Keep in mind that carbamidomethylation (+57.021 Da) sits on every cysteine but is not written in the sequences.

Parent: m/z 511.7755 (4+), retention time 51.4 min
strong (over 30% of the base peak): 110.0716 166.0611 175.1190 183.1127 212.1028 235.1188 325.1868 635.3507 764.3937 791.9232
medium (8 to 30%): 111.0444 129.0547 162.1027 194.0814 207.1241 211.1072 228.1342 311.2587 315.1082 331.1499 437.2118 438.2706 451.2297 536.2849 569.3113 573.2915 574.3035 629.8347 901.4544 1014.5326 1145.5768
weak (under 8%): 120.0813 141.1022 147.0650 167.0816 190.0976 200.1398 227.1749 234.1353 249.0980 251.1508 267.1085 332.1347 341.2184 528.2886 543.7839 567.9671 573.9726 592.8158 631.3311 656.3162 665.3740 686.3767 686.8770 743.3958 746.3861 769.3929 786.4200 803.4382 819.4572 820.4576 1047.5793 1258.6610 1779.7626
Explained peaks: 235.12 is int. PH, 110.07 is immonium H, 212.10 is int. NP, 635.35 is y5, 791.92 is y13(2+), 764.39 is y6, 175.12 is y1, 325.19 is b3, 451.23 is y7(2+), 901.45 is y7, 228.13 is b2, 211.11 is b2-NH3, 1145.58 is y9, 536.28 is y4, 1014.53 is y8, 207.12 is int. PH-CO, 437.21 is y3, 569.31 is int. PNILM, 438.27 is int. PNIL, 574.30 is y14(3+)+i, 629.83 is y10(2+), 573.29 is y9(2+), 1258.66 is y10, 573.97 is y14(3+), 200.14 is a2, 656.32 is b6-NH3, 743.40 is y12(2+), 686.88 is y11(2+)+i, 267.11 is int. HE, 341.22 is int. NIL, 251.15 is int. LH, 528.29 is y13(3+), 746.39 is y6-H2O, 120.08 is immonium F, 249.10 is int. HE-H2O, 769.39 is b7-NH3, 786.42 is b7, 227.17 is int. IL, 686.38 is y11(2+)
Sequences that fit:
  LNPHPNILMLHEVVFDR, probability 99%
Modified residues: none
Molecular formula: C93H146N26O24S
Monoisotopic mass: 2043.0724 Da
Mass error: +0.2 ppm
Matched intensity: 74%
Cleavages seen: 14 of 16
From protein: MAPK/MAK/MRK overlapping kinase (MOK, Q9UQ07)
Location: 57-73
Precursor neutral mass: 2043.073 Da

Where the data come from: Material from Homo sapiens was analysed. Protease for the digest: trypsin. Frag. method: HCD.